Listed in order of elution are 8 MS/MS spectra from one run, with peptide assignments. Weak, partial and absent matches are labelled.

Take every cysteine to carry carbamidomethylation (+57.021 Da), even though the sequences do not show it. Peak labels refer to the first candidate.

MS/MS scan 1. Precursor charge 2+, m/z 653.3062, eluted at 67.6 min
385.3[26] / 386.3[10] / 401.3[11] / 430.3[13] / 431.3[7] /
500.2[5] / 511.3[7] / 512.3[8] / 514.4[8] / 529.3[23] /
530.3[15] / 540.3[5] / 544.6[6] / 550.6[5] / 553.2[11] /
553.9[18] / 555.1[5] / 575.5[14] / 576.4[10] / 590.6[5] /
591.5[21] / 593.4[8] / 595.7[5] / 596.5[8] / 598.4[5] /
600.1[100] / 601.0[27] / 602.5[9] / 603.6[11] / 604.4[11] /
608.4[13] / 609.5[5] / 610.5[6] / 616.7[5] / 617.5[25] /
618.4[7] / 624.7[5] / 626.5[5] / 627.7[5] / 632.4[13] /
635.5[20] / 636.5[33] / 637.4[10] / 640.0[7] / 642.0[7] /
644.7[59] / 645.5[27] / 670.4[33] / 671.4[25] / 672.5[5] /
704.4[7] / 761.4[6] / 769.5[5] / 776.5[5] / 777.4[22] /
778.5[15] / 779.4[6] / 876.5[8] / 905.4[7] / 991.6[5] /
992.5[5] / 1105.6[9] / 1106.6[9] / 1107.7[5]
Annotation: 401.3 (y3) | 530.3 (y4) | 617.5 (y5) | 777.4 (y6) | 876.5 (y7) | 991.6 (y8) | 1105.6 (y9) | 430.3 (b4) | 529.3 (b5) | 776.5 (b7) | 905.4 (b8) | 511.3 (b5-H2O) | 644.7 (p-H2O++) | 618.4 (y5 13C)
Top candidate: VTNDVCSEP[Oxidation]LR
Confidence: 0.70
Alternatives: none

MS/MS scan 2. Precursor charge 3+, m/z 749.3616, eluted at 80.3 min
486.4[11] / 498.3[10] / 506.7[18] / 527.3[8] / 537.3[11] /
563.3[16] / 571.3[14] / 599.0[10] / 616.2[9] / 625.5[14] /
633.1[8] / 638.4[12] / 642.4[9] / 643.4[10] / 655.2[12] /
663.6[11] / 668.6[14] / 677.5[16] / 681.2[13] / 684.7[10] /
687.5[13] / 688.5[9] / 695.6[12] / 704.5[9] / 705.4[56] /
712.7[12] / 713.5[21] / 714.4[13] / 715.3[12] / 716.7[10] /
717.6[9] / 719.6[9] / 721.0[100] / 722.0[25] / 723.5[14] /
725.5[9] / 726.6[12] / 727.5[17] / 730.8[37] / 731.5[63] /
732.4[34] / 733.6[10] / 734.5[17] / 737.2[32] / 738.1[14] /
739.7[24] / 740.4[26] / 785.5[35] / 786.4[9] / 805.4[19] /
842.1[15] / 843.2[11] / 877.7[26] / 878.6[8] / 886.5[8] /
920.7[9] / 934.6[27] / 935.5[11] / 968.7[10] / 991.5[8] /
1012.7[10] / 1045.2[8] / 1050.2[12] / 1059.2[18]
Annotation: 563.3 (y6) | 805.4 (y8) | 991.5 (y10) | 1045.2 (y19++) | 663.6 (b11++) | 721.0 (b12++) | 785.5 (b13++) | 842.1 (b14++) | 877.7 (b15++) | 934.6 (b16++) | 1050.2 (b19++)
Top candidate: RQAQQERDELADEIANSSGK selected as M+1
Confidence: 0.90
Alternatives: none

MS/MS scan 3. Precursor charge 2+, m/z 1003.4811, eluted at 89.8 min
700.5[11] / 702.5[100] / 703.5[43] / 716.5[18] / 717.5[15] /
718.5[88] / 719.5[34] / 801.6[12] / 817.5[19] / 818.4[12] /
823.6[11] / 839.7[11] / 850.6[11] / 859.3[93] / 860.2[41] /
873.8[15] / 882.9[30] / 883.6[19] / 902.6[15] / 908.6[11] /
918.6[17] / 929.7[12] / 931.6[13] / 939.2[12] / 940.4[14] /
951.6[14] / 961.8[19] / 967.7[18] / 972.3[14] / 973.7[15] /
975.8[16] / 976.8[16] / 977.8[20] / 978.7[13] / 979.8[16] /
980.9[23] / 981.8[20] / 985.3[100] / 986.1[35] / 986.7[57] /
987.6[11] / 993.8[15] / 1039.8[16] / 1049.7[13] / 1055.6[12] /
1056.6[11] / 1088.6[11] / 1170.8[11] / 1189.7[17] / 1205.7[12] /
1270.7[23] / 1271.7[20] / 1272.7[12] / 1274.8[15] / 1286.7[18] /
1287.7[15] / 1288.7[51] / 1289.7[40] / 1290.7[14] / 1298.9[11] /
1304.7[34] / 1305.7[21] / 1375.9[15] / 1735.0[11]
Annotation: 718.5 (y6) | 817.5 (y7) | 918.6 (y8) | 1055.6 (y9) | 1170.8 (y10) | 1298.9 (y11) | 839.7 (y14++) | 882.9 (y15++) | 951.6 (b8) | 1088.6 (b9) | 1189.7 (b10) | 1288.7 (b11) | 1735.0 (b15) | 700.5 (y6-H2O) | 1270.7 (b11-H2O) | 719.5 (y6 13C) | 1271.7 (b11-H2O 13C) | 1289.7 (b11 13C)
Top candidate: IQSTYDQDHTVP[Oxidation]AYVPR
Confidence: 0.55
Alternatives: IQSTYDQDHTVPAYVP[Oxidation]R (prob. 0.15)
The site of the modification is ambiguous.

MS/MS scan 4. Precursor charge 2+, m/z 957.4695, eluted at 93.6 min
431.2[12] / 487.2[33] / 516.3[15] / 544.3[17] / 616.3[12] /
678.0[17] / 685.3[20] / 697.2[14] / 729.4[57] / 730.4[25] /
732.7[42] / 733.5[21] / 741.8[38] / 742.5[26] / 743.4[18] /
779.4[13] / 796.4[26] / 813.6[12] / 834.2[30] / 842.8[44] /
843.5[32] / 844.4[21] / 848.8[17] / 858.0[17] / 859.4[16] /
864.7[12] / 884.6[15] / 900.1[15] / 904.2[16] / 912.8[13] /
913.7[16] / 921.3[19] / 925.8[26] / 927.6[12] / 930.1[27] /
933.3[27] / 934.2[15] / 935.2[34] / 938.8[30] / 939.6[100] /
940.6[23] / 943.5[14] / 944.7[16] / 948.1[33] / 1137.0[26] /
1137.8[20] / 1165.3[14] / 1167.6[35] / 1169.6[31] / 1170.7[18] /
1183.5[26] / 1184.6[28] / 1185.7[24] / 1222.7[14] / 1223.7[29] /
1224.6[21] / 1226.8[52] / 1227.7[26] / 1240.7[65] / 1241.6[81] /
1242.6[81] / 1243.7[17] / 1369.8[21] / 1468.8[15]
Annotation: 487.2 (y5) | 616.3 (y6) | 844.4 (y8) | 943.5 (y9) | 1242.6 (y12) | 843.5 (y16++) | 431.2 (b4) | 544.3 (b5) | 516.3 (a5) | 729.4 (y7 or b7) | 948.1 (p-H2O++) | 1243.7 (y12 13C)
Top candidate: VESDLKGP[Oxidation]EVDIEGPEGK
Confidence: 0.60
Alternatives: none

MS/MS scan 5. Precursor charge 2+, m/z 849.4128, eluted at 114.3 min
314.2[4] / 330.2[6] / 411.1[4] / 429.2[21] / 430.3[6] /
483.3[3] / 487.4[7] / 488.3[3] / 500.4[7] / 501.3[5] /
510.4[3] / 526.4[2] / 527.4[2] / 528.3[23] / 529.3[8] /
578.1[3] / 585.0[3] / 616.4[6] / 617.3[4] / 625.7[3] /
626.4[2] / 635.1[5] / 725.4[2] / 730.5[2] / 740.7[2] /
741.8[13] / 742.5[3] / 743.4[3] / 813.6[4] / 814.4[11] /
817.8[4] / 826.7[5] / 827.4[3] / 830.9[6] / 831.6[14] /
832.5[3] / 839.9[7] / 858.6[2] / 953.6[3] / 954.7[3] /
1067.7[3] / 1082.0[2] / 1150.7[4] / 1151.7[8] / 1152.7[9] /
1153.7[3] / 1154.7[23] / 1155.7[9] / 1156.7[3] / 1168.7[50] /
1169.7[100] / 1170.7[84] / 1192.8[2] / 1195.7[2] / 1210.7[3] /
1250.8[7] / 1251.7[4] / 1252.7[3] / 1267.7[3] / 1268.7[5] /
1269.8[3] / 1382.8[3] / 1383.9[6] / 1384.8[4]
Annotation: none
Top candidate: unassigned

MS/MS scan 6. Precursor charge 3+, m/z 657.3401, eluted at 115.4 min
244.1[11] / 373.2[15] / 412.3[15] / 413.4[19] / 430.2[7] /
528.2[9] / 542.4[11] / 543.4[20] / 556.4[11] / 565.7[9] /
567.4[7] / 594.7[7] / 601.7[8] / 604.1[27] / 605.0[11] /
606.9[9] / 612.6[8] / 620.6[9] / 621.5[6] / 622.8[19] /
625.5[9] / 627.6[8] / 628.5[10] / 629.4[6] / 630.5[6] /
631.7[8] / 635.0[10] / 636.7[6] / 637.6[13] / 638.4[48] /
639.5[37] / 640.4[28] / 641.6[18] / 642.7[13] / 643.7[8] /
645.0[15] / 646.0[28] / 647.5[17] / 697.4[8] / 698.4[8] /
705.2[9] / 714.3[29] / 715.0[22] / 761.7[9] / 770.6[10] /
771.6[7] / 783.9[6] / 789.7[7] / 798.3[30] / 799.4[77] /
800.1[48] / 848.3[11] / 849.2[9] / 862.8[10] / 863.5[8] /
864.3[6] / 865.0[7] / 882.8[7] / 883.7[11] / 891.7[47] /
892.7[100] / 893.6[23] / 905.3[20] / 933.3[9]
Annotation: 714.3 (y13++) | 799.4 (y15++) | 892.7 (y17++) | 373.2 (b4) | 430.2 (b5) | 543.4 (b6) | 800.1 (b16++) | 638.4 (b7-H2O) | 244.1 (y2 or b3)
Top candidate: DAGEGLLAVQ[Deamidated]ITDQEGKPK
Confidence: 0.45
Alternatives: DAGEGLLAVQITDQ[Deamidated]EGKPK (prob. 0.25)
The site of the modification is ambiguous.

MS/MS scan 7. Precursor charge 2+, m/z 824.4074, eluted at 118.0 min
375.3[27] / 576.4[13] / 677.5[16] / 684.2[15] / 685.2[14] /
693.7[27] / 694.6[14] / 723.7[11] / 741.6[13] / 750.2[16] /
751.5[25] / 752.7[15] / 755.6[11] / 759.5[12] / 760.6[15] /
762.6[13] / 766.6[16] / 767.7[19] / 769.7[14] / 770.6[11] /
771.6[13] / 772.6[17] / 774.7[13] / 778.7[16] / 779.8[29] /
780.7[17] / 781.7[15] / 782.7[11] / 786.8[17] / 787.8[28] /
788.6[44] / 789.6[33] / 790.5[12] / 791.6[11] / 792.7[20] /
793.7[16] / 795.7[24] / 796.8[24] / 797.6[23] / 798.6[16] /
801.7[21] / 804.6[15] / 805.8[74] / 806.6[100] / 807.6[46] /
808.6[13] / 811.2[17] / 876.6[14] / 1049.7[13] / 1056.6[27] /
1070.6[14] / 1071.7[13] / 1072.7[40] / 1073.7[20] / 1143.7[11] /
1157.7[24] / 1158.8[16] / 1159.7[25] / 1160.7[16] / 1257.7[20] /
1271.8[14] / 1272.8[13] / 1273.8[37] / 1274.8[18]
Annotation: 677.5 (y6) | 805.8 (y7) | 876.6 (y8) | 1072.7 (y10) | 1159.7 (y11) | 1273.8 (y12) | 767.7 (y14++) | 375.3 (b3) | 576.4 (b5) | 772.6 (b7) | 1157.7 (b11) | 755.6 (b7-NH3) | 1073.7 (y10 13C) | 1158.8 (b11 13C) | 1160.7 (y11 13C) | 1274.8 (y12 13C)
Top candidate: NFINSPVAQADW[Oxidation]AAK
Confidence: 0.70
Alternatives: none

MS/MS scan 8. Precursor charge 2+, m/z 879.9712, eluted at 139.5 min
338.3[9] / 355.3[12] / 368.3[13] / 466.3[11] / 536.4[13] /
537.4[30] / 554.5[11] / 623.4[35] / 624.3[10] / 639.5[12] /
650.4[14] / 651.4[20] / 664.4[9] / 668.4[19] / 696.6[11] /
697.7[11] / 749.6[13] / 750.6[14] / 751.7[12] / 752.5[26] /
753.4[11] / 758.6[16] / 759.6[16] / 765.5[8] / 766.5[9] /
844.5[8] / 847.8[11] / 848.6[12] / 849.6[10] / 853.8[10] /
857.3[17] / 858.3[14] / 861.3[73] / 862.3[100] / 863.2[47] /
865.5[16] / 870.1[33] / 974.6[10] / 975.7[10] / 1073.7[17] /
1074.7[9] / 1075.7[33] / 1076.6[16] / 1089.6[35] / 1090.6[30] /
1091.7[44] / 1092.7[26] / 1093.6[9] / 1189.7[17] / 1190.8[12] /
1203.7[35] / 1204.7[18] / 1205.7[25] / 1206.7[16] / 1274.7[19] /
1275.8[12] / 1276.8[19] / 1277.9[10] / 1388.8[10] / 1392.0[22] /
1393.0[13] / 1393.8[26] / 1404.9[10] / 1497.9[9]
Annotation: 623.4 (y6) | 752.5 (y7) | 865.5 (y8) | 1091.7 (y10) | 1205.7 (y11) | 1276.8 (y12) | 1404.9 (y13) | 355.3 (b3) | 554.5 (b5) | 668.4 (b6) | 338.3 (b3-NH3) | 466.3 (b4-NH3) | 537.4 (b5-NH3) | 650.4 (b6-H2O) | 651.4 (b6-NH3) | 536.4 (y5 or b5-H2O) | 624.3 (y6 13C) | 753.4 (y7 13C) | 1092.7 (y10 13C) | 1277.9 (y12 13C)
Top candidate: QLLQANP[Oxidation]ILESFGNAK
Confidence: 0.70
Alternatives: none

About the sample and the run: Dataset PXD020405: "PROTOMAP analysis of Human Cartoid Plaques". organism=Homo sapiens. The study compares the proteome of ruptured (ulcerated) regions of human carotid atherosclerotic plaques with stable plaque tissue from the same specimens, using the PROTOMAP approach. The peptides come from proteins digested with trypsin. Fragmentation = CID. Low-resolution MS/MS; allow 0.5 m/z on fragment masses.